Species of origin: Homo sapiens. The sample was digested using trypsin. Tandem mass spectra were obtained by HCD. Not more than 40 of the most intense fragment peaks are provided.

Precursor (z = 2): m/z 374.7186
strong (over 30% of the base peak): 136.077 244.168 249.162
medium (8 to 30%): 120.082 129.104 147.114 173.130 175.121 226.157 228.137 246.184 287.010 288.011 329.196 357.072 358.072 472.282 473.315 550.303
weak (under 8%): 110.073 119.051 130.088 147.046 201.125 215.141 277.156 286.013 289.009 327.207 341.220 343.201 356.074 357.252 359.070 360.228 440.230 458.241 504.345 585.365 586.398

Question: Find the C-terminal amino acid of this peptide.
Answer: K, that is, lysine.

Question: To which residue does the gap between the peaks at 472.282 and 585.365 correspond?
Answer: The residue matching the gap of 113.083 is leucine or isoleucine (L/I), residue mass 113.084.

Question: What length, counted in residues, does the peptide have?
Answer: The peptide has 6 residues.

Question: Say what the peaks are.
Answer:
y1: 147.114
y2: 246.184
y4: 472.282
y5: 585.365
b2: 277.156
y1-H2O: 129.104
y1-NH3: 130.088
a2: 249.162
Y immonium: 136.077

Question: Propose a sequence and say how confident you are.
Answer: YIPQ[Deamidated]VK
ID confidence: highly likely, 95%

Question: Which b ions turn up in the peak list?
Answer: b2.

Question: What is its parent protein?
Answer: Acylamino-acid-releasing enzyme (APEH, P13798), residues 659 to 664.

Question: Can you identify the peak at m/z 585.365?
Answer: At m/z 585.365: y5, corresponding to the last 5 residues (IPQVK), charge 1+.

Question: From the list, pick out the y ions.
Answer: y1, y2, y4 and y5.